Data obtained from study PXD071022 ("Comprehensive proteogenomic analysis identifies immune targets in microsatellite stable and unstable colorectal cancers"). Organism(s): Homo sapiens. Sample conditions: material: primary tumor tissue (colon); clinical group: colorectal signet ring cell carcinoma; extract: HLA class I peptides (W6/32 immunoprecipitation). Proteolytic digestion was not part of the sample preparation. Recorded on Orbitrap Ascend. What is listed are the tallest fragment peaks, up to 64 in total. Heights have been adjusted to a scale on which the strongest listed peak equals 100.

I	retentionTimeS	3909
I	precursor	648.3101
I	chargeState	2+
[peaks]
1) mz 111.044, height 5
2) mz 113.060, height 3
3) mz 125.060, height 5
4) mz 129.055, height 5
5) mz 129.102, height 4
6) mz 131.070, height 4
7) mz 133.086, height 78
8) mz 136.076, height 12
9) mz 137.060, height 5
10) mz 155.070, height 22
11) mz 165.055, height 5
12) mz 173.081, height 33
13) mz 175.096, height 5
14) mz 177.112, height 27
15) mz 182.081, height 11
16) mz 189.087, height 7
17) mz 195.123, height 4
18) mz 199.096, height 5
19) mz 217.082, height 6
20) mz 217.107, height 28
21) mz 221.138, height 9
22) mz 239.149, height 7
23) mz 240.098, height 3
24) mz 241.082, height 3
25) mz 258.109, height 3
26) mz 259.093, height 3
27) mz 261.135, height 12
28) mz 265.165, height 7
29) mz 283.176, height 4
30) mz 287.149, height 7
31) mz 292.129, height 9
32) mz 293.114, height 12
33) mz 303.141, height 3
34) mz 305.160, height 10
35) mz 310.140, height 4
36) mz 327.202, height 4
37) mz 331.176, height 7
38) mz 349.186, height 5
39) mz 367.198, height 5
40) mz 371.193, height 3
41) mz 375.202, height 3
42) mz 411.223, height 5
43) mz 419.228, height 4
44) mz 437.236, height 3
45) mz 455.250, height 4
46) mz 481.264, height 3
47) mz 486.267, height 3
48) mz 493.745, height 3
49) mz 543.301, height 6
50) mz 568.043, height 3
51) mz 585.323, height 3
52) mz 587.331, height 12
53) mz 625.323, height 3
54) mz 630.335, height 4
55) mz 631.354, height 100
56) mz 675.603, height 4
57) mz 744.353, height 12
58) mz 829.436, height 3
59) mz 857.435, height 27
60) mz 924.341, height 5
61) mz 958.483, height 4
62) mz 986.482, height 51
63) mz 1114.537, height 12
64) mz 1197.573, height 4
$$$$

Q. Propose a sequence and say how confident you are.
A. SEIREELEQY (99%)

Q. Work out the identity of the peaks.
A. immonium Y at 136.076 | y1 at 182.081 | a2 at 189.087 | b2 at 217.082 | y2-H2O at 292.129 | y2-NH3 at 293.114 | y2 at 310.140 | internal-LEQ at 371.193 | b4 at 486.267 | b8++ at 493.745 | b6 at 744.353 | a7 at 829.436 | b7 at 857.435 | a8 at 958.483 | b8 at 986.482 | b9 at 1114.537

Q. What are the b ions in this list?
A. b2, b4, b6, b7, b8 and b9.

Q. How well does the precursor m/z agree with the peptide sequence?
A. The expected m/z is 648.3093, making the error +1.2 ppm.

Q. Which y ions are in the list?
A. y1 and y2.